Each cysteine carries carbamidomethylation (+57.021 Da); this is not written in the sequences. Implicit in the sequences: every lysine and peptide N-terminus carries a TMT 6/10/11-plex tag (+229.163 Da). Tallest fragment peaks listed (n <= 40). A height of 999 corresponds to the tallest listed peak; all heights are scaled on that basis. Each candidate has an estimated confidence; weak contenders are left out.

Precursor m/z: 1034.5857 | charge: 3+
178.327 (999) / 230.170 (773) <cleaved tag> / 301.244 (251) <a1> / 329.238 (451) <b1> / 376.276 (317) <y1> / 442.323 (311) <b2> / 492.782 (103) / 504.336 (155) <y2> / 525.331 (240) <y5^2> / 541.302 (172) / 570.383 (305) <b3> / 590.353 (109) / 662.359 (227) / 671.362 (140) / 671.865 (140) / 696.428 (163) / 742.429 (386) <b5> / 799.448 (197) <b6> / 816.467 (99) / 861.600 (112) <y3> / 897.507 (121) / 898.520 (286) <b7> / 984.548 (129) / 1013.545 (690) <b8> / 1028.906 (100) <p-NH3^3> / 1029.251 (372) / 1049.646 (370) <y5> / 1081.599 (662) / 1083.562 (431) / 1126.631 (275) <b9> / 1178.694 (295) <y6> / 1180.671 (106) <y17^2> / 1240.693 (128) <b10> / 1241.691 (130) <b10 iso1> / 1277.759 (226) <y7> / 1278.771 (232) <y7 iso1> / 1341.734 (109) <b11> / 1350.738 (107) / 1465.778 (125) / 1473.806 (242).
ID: VIQGDGVDINTLQEIVEGMKQK
Probability: 99%
Modifications: only the fixed ones
Calculated mass: 3100.7411 Da
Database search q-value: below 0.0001
Protein match: Nicotinamide phosphoribosyltransferase (NAMPT, P43490)
Neutral mass: 3100.735 Da
Order not shown by the fragments: G4-D5, L12-I15, G18-M19

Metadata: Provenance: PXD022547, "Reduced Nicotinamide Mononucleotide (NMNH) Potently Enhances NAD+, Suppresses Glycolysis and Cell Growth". The origin of the sample is Homo sapiens. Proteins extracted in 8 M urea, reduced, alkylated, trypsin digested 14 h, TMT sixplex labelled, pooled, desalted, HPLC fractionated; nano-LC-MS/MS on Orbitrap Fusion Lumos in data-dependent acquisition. Conditions of this sample: material: cultured cells. The digestion used trypsin. Spectra were acquired by HCD fragmentation; the instrument was Orbitrap Fusion Lumos.